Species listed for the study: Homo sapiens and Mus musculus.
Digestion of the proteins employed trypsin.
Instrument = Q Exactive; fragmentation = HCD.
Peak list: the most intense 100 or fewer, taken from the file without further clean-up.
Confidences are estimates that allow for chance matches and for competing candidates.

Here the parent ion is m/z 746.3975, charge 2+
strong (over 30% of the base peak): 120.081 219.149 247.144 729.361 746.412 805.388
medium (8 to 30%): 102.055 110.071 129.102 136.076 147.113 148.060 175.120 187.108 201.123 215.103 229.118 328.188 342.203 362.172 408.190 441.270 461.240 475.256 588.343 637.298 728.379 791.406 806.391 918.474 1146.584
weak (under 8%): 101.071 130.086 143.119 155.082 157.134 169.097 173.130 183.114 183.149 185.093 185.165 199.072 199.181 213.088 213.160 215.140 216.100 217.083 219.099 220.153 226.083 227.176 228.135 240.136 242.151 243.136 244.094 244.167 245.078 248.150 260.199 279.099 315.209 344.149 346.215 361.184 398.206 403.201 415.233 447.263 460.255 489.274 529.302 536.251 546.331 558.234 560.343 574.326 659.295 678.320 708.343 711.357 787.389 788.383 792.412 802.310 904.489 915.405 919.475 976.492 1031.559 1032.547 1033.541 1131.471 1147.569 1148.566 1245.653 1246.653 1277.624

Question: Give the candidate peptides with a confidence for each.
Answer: VFVDLLPATQC(+57.02)TK
Certainty: 99%

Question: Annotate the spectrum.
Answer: imm Q (101.07); imm F (120.08); y1-H2O (129.10); y1-NH3 (130.09); y1 (147.11); a2 (219.15); a2 isotope (220.15); b2 (247.14); b2 isotope (248.15); internal-VDL (328.19); internal-DLL (342.20); b3 (346.22); internal-FVD (362.17); internal-PATQ (398.21); y7++ (403.20); y3 (408.19); internal-VDLL (441.27); b4 (461.24); internal-FVDL (475.26); y4 (536.25); a5 (546.33); internal-PATQC(+57.02) (558.23); b5 (574.33); y5 (637.30); y6 (708.34); y7 (805.39); y7 isotope (806.39); y8 (918.47); y8 isotope (919.48); y9 (1031.56); y10 (1146.58); y11 (1245.65); y11 isotope (1246.65)

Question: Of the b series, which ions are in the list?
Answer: b2, b3, b4 and b5.

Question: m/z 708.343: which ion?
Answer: The ion y6 accounts for m/z 708.343: the last 6 residues (ATQCTK), charge 1+.

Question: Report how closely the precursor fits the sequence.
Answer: Computed m/z 746.3974, giving +0.1 ppm error.

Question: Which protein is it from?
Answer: N-alpha-acetyltransferase 25, NatB auxiliary subunit (NAA25, Q14CX7, Homo sapiens), residues 371 to 383.